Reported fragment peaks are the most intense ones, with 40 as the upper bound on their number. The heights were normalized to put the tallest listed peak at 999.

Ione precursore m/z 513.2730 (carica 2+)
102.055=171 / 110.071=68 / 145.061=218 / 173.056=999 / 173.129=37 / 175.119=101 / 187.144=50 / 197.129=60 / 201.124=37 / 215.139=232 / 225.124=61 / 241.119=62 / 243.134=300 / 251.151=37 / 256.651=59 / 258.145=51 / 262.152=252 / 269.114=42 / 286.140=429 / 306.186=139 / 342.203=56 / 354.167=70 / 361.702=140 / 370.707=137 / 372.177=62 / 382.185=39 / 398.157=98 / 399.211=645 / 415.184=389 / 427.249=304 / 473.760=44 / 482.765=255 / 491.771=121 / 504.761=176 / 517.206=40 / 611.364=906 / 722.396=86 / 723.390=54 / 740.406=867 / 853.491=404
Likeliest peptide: (+43.01)-ELEVIHSR
Est. probability: 0.90
Alternative assignments: nothing close
PTMs: carbamylation on the N-terminus | Chemical formula: C43H72N14O15 | Calculated mass: 1024.5302 Da | Precursor error: +1.3 ppm | Matched intensity: 88% | Bond coverage: 7 of 7 | Neutral mass: 1024.531 Da | Order not fixed by the main ion series: none
Explained peaks:
102.055=171 E immonium / 110.071=68 H immonium / 145.061=218 a1 / 173.056=999 b1 / 173.129=37 unassigned / 175.119=101 y1 / 187.144=50 unassigned / 197.129=60 unassigned / 201.124=37 unassigned / 215.139=232 internal LE-CO / 225.124=61 internal LE-H2O / 241.119=62 unassigned / 243.134=300 internal LE / 251.151=37 internal IH / 256.651=59 y4^2 / 258.145=51 a2 / 262.152=252 y2 / 269.114=42 unassigned / 286.140=429 b2 / 306.186=139 y5^2 / 342.203=56 internal LEV / 354.167=70 unassigned / 361.702=140 y6-H2O^2 / 370.707=137 y6^2 / 372.177=62 unassigned / 382.185=39 y3-NH3 / 398.157=98 unassigned / 399.211=645 y3 / 415.184=389 b3 / 427.249=304 y7^2 / 473.760=44 unassigned / 482.765=255 unassigned / 491.771=121 unassigned / 504.761=176 precursor-NH3^2 / 517.206=40 unassigned / 611.364=906 y5 / 722.396=86 y6-H2O / 723.390=54 unassigned / 740.406=867 y6 / 853.491=404 y7

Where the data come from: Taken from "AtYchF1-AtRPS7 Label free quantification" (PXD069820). Biological source: Arabidopsis thaliana. Conditions of this sample: material: whole seedlings; time: 11 days old. Proteolysis was carried out with trypsin. For these measurements the instrument was Orbitrap Fusion Lumos and fragmentation was done by HCD.